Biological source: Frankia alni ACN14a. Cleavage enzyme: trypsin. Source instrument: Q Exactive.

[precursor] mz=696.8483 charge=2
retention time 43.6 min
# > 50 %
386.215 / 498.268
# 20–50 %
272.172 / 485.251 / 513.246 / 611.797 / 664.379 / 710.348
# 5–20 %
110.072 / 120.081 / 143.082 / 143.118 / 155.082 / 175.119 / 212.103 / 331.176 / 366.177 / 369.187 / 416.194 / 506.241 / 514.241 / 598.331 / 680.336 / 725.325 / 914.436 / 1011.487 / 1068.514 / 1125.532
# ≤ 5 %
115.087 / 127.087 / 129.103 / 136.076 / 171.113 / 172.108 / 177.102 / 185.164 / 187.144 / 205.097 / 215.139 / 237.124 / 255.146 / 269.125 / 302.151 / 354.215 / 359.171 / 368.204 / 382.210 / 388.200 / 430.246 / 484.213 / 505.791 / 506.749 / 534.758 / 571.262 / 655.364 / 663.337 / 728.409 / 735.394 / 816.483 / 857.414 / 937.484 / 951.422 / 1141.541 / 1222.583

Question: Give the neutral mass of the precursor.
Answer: (m/z − 1.00728) × 2 = 1391.682 Da.

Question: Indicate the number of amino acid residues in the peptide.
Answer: A total of 14 residues.

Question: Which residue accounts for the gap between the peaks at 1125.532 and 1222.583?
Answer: Between the peaks lies a gap of 97.051, matching proline (P), for which the residue mass is 97.053.

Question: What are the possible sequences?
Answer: GLPGGPGFPDPEPR, very strong, 99%

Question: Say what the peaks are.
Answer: 175.119 = y1 +R | 272.172 = y2 +P | 498.268 = y4 +PE | 710.348 = y6 +PD | 857.414 = y7 +F | 914.436 = y8 +G | 1011.487 = y9 +P | 1068.514 = y10 +G | 534.758 = y10++ | 1125.532 = y11 +G | 1222.583 = y12 +P | 611.797 = y12++ | 171.113 = b2 +GL | 382.210 = b5 +PGG | 255.146 = y2-NH3 | 143.118 = a2 | 354.215 = a5 | 127.087 = int. PG-CO | 155.082 = int. PG | 177.102 = int. GF-CO | 205.097 = int. GF | 212.103 = int. PGG | 269.125 = int. GGPG | 302.151 = int. PGF | 359.171 = int. GPGF | 366.177 = int. PGGPG | 513.246 = int. PGGPGF | 120.081 = Imm-F

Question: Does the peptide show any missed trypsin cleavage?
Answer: There are none.

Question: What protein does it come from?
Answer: Exodeoxyribonuclease III (FRAAL1883, Q0RPJ8), residues 82 to 95.

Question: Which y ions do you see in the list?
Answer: y1, y2, y4, y6, y7, y8, y9, y10, y11 and y12.

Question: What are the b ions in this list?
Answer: b2 and b5.